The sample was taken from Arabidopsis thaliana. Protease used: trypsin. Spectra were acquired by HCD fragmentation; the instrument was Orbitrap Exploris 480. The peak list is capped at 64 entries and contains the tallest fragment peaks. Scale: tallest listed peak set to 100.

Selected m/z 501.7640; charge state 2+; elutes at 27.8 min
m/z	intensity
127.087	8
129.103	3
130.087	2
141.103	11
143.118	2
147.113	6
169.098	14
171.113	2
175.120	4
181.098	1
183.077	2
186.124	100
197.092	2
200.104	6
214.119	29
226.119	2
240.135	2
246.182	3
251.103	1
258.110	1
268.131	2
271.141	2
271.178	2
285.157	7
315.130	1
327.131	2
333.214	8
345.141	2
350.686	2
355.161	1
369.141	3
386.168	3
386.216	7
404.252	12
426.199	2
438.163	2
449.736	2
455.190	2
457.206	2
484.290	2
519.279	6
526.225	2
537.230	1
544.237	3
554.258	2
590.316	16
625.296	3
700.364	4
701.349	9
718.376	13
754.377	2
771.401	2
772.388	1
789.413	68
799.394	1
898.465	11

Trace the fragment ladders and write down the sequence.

The precursor is at m/z 501.7640, its charge is 2+, and its neutral mass is 1001.513 Da.

y series, read from the C-terminus, beginning at water plus a proton (19.018):
y1 147.113: +128.095 = K
y2 246.182: +99.069 = V
y3 333.214: +87.032 = S
y4 404.252: +71.038 = A
y5 519.279: +115.027 = D
y6 590.316: +71.037 = A
y7 718.376: +128.060 = Q
y8 789.413: +71.037 = A
How far from the last y ion to MH+? 213.11 = perhaps G + R, or N + V (order unknown)

The b ions, taken from the N-terminus, build up from a proton (1.007):
b2 214.119: +213.112 = perhaps G + R, or N + V (order unknown)
b3 285.157: +71.038 = A

Combined: [gap 213.112]AQADASVK. These steps give only the mass of each gap.

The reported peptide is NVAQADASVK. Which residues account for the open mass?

213.112 = NV (calculated 213.111)
Whole peptide: calculated 1001.514 Da, measured 1001.513.

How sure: 0.99
Assigned peaks:
m/z 147.113: y1
m/z 246.182: y2
m/z 333.214: y3
m/z 404.252: y4
m/z 519.279: y5
m/z 590.316: y6
m/z 718.376: y7
m/z 789.413: y8
m/z 214.119: b2
m/z 285.157: b3
m/z 129.103: y1-18
m/z 130.087: y1-17
m/z 700.364: y7-18
m/z 701.349: y7-17
m/z 350.686: y7-18(2+)
m/z 771.401: y8-18
m/z 772.388: y8-17
m/z 197.092: b2-17
m/z 268.131: b3-17
m/z 186.124: a2
m/z 143.118: int. VA-28
m/z 171.113: int. VA
m/z 200.104: int. AQ
m/z 258.110: int. ADA
m/z 271.141: int. AQA
m/z 315.130: int. QAD
m/z 345.141: int. ADAS
m/z 386.168: int. AQAD